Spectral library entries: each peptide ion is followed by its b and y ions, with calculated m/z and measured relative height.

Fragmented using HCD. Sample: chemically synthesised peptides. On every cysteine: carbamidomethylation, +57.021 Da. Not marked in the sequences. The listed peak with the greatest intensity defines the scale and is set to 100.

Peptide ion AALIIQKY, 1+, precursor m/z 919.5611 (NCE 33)
  [143.081,3] "b2"
  [182.081,2] "y1"
  [256.166,100] "b3"
  [310.176,25] "y2"
  [369.250,84] "b4"
  [438.235,10] "y3"
  [482.334,18] "b5"
  [551.319,14] "y4"
  [610.392,4] "b6"
  [664.403,4] "y5"
  [777.487,2] "y6"

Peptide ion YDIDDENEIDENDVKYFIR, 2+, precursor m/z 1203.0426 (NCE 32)
  [175.119,46] "y1"
  [279.098,51] "b2"
  [288.203,29] "y2"
  [392.182,8] "b3"
  [435.271,82] "y3"
  [507.209,30] "b4"
  [598.335,94] "y4"
  [622.235,10] "b5"
  [726.430,65] "y5"
  [751.278,20] "b6"
  [825.498,67] "y6"
  [827.907,7] "y13²⁺"
  [865.321,9] "b7"
  [892.429,7] "y14²⁺"
  [940.525,22] "y7"
  [949.942,19] "y15²⁺"
  [994.364,22] "b8"
  [1007.455,10] "y16²⁺"
  [1054.568,29] "y8"
  [1063.997,19] "y17²⁺"
  [1121.511,8] "y18²⁺"
  [1183.611,58] "y9"
  [1298.638,100] "y10"
  [1411.722,47] "y11"
  [1540.764,16] "y12"

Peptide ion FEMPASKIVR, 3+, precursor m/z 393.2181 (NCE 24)
  [175.119,4] "y1"
  [274.187,3] "y2"
  [277.118,23] "b2"
  [301.703,2] "y5²⁺"
  [337.221,3] "y6²⁺"
  [385.748,100] "y7²⁺"
  [387.271,9] "y3"
  [451.268,74] "y8²⁺"
  [515.366,5] "y4"
  [515.789,25] "y9²⁺"
  [602.398,13] "y5"
  [673.436,13] "y6"
  [770.488,34] "y7"

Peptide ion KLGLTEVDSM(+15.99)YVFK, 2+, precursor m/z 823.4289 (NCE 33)
  [147.113,38] "y1"
  [242.186,21] "b2"
  [294.181,100] "y2"
  [299.208,7] "b3"
  [393.250,21] "y3"
  [412.292,15] "b4"
  [472.258,7] "b9²⁺"
  [513.340,7] "b5"
  [545.776,6] "b10²⁺"
  [556.313,15] "y4"
  [627.308,4] "b11²⁺"
  [642.382,13] "b6"
  [703.348,4] "y5"
  [741.451,14] "b7"
  [750.376,3] "b13²⁺"
  [790.380,20] "y6"
  [856.477,18] "b8"
  [905.407,20] "y7"
  [943.509,8] "b9"
  [1004.476,17] "y8"
  [1090.545,28] "b10"
  [1133.518,15] "y9"
  [1234.566,32] "y10"
  [1253.608,20] "b11"
  [1347.650,4] "y11"
  [1352.677,15] "b12"
  [1404.672,30] "y12"
  [1499.745,4] "b13"
  [1517.756,8] "y13"

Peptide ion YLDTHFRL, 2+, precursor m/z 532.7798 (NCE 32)
  [132.102,3] "y1"
  [277.155,10] "b2"
  [286.669,8] "y4²⁺"
  [288.203,4] "y2"
  [337.193,15] "y5²⁺"
  [392.182,6] "b3"
  [394.706,18] "y6²⁺"
  [435.271,20] "y3"
  [451.248,21] "y7²⁺"
  [572.330,19] "y4"
  [673.378,35] "y5"
  [788.405,100] "y6"
  [901.489,21] "y7"

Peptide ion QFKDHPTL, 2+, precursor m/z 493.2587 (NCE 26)
  [132.102,64] "y1"
  [233.150,21] "y2"
  [330.202,100] "y3"
  [427.711,33] "b7²⁺"
  [429.229,12] "y7²⁺"
  [467.261,8] "y4"
  [656.315,32] "b5"
  [710.383,33] "y6"
  [854.416,10] "b7"
  [857.452,12] "y7"

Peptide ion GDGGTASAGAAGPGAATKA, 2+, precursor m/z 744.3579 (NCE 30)
  [218.150,16] "y2"
  [230.077,6] "b3"
  [287.099,7] "b4"
  [319.198,17] "y3"
  [388.146,14] "b5"
  [390.235,22] "y4"
  [459.183,15] "b6"
  [461.272,5] "y5"
  [518.293,4] "y6"
  [546.215,7] "b7"
  [615.346,31] "y7"
  [617.253,7] "b8"
  [672.367,69] "y8"
  [674.274,3] "b9"
  [743.405,43] "y9"
  [745.311,5] "b10"
  [814.442,18] "y10"
  [816.348,4] "b11"
  [871.463,100] "y11"
  [873.370,3] "b12"
  [942.500,54] "y12"
  [1029.532,79] "y13"
  [1098.481,3] "b15"
  [1100.569,36] "y14"
  [1169.518,2] "b16"
  [1201.617,4] "y15"
  [1270.566,3] "b17"

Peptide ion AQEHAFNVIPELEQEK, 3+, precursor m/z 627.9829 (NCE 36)
  [147.113,4] "y1"
  [200.103,2] "b2"
  [276.155,4] "y2"
  [388.195,2] "y6²⁺"
  [399.680,7] "b7²⁺"
  [404.214,10] "y3"
  [436.722,21] "y7²⁺"
  [449.214,3] "b8²⁺"
  [466.204,13] "b4"
  [533.257,11] "y4"
  [537.242,18] "b5"
  [646.341,23] "y5"
  [684.310,16] "b6"
  [775.383,13] "y6"
  [798.353,64] "b7"
  [872.436,100] "y7"
  [897.421,64] "b8"
  [1010.505,3] "b9"

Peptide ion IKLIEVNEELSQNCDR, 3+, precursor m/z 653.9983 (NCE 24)
  [175.119,4] "y1"
  [242.186,8] "b2"
  [282.613,2] "y4²⁺"
  [290.146,5] "y2"
  [346.643,6] "y5²⁺"
  [355.270,6] "b3"
  [390.159,16] "y6²⁺"
  [446.701,12] "y7²⁺"
  [450.177,12] "y3"
  [468.354,10] "b4"
  [470.279,6] "b8²⁺"
  [511.222,2] "y8²⁺"
  [534.800,19] "b9²⁺"
  [564.219,44] "y4"
  [591.342,5] "b10²⁺"
  [597.397,8] "b5"
  [632.765,4] "y10²⁺"
  [634.858,6] "b11²⁺"
  [682.299,2] "y11²⁺"
  [692.278,34] "y5"
  [696.465,15] "b6"
  [698.888,3] "b12²⁺"
  [746.820,3] "y12²⁺"
  [755.909,2] "b13²⁺"
  [779.310,100] "y6"
  [803.362,1] "y13²⁺"
  [810.508,6] "b7"
  [859.904,1] "y14²⁺"
  [892.394,31] "y7"
  [939.551,11] "b8"
  [1021.437,9] "y8"
  [1068.594,41] "b9"
  [1150.479,2] "y9"
  [1181.678,11] "b10"
  [1264.522,1] "y10"
  [1268.710,3] "b11"

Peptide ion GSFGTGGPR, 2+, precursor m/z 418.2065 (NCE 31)
  [145.061,5] "b2"
  [175.119,4] "y1"
  [244.135,2] "y5²⁺"
  [272.172,2] "y2"
  [329.193,5] "y3"
  [386.215,27] "y4"
  [487.262,24] "y5"
  [544.284,100] "y6"
  [691.352,21] "y7"

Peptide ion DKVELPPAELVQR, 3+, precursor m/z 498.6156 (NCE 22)
  [175.119,9] "y1"
  [244.129,6] "b2"
  [258.169,9] "y4²⁺"
  [303.178,17] "y2"
  [322.690,6] "y5²⁺"
  [341.692,43] "b6²⁺"
  [390.219,23] "b7²⁺"
  [402.246,43] "y3"
  [406.735,11] "y7²⁺"
  [425.737,17] "b8²⁺"
  [455.261,100] "y8²⁺"
  [472.240,6] "b4"
  [490.258,20] "b9²⁺"
  [515.330,37] "y4"
  [546.800,9] "b10²⁺"
  [585.324,89] "b5"
  [644.373,34] "y5"
  [682.377,23] "b6"
  [715.410,29] "y6"
  [812.462,40] "y7"
  [850.467,14] "b8"
  [979.509,17] "b9"